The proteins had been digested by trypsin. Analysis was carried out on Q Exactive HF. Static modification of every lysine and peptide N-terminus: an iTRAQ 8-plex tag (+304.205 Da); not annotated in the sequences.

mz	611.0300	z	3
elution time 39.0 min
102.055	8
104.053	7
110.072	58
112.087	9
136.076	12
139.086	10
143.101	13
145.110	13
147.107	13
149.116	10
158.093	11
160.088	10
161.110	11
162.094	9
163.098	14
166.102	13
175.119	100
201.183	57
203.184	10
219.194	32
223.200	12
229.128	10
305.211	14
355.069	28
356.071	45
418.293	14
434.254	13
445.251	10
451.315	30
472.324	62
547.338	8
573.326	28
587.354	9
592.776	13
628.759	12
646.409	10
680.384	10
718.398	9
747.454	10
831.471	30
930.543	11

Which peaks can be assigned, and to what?
102.055 [imm E] | 104.053 [imm M] | 112.087 [imm R-17] | 158.093 [y1-17] | 175.119 [y1] | 229.128 [y2-17] | 305.211 [cleaved tag] | 434.254 [b1] | 472.324 [y4] | 573.326 [b2-17] | 587.354 [y5] | 680.384 [b9^2] | 718.398 [y6] | 831.471 [y7] | 930.543 [y8]

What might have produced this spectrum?
ERPLTVIMDLIAR
ID confidence: 99%

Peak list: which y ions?
y1, y4, y5, y6, y7 and y8.

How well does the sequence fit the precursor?
The calculated m/z is 611.0307, so the error is -1.2 ppm.

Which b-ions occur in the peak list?
b1 and b9.